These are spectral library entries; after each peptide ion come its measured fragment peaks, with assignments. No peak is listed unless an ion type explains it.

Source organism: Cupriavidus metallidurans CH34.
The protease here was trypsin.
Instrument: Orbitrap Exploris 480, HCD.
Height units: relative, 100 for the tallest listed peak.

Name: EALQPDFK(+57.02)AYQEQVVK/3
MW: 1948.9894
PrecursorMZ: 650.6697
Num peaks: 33
173.092 93 a(2)
173.129 15 y(3)++
183.076 44 b(2)-H2O
185.093 16 int(PD-CO)
201.087 100 b(2)
213.088 57 int(PD)
242.150 59 int(LQ)
246.181 68 y(2)
258.108 19 int(QE)
296.161 62 b(3)-H2O
313.188 24 int(ALQ)
314.173 15 b(3)
345.249 17 y(3)
360.154 16 int(PDF)
386.167 13 int(QEQ)
473.307 17 y(4)
545.271 19 int(PDFK(+57.02))
575.315 13 y(9)++
602.350 18 y(5)
616.310 28 int(PDFK(+57.02)A)
648.854 68 y(10)++
706.366 18 y(11)++
713.388 14 y(6)-NH3
730.407 26 y(6)
754.891 76 y(12)++
779.373 25 int(PDFK(+57.02)AY)
809.908 15 y(13)-H2O++
810.411 31 y(13)-NH3++
810.906 40 y(13)-NH3++ M+1
893.473 55 y(7)
964.507 97 y(8)
1149.619 27 y(9)
1508.790 13 y(12)
Confidence: strong

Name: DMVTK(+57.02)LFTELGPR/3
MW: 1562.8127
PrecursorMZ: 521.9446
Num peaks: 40
155.082 2 int(GP)
173.128 7 int(VT-CO)
175.119 13 y(1)
201.124 6 int(VT)
203.101 3 int(TE-CO)
219.079 100 a(2)
229.065 3 b(2)-H2O
231.096 4 int(TE)
247.074 35 b(2)
255.145 12 y(2)-NH3
269.162 3 int(TK(+57.02)-H2O)
272.172 8 y(2)
287.171 14 int(TK(+57.02))
312.165 12 y(3)-NH3
329.193 41 y(3)
346.143 4 b(3)
386.239 6 int(VTK(+57.02))
400.256 10 int(TK(+57.02)L)
425.250 5 y(4)-NH3
442.277 50 y(4)
447.191 4 b(4)
499.324 4 int(VTK(+57.02)L)
550.313 3 y(9)-H2O++
553.310 5 y(5)-H2O
559.322 16 y(9)++
571.319 26 y(5)
600.842 5 y(10)-H2O++
609.848 14 y(10)++
650.373 4 y(11)-H2O++
654.356 3 y(6)-H2O
659.382 8 y(11)++
672.367 45 y(6)
728.372 3 b(6)-NH3
745.392 9 b(6)
801.429 8 y(7)-H2O
819.436 63 y(7)
914.516 10 y(8)-H2O
932.519 65 y(8)
975.494 3 b(8)-H2O
1117.637 10 y(9)
Confidence: strong